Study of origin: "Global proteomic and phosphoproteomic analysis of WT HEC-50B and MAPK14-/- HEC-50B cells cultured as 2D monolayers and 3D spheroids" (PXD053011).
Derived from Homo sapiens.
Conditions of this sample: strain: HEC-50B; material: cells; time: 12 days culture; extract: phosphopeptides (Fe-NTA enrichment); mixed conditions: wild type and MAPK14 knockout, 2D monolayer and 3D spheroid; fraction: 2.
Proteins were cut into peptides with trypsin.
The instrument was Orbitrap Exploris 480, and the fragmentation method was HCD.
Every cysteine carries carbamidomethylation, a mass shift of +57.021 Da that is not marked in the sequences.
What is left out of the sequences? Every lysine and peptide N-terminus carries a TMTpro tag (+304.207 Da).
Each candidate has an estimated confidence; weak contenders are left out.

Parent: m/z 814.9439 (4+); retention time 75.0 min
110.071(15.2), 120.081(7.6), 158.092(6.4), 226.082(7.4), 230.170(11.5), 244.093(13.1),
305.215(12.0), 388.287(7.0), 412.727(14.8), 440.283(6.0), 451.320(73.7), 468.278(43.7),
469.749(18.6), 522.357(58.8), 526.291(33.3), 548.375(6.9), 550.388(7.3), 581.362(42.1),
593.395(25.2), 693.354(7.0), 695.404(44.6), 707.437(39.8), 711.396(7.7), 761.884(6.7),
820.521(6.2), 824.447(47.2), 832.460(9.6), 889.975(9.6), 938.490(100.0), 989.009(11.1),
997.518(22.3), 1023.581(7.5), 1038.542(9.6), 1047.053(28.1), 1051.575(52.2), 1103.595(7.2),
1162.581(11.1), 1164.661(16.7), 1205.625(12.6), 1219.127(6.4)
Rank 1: YINENLIVNTDELGRDCLINAAK (confidence 0.99)
Chemical formula: C129[13C]14H236N34[15N]4O45S | Calculated mass: 3255.7419 Da | Share of listed intensity explained: 82% | Backbone bonds with an ion: 17 of 22 | Taxon: Homo sapiens
Annotated peaks: int(NE-18) at 226.082, int(NE) at 244.093, intact tag at 305.215, a1 at 440.283, y1 at 451.320, b1 at 468.278, y2 at 522.357, b2 at 581.362, y3 at 593.395, b3 at 695.404, y4 at 707.437, y10(2+) at 711.396, y5 at 820.521, b4 at 824.447, y12(2+) at 832.460, y13(2+) at 889.975, b5 at 938.490, y15-17(2+) at 989.009, y15(2+) at 997.518, a6 at 1023.581, y16-17(2+) at 1038.542, y16(2+) at 1047.053, b6 at 1051.575, y17(2+) at 1103.595, b17(2+) at 1162.581, b7 at 1164.661, b18(2+) at 1219.127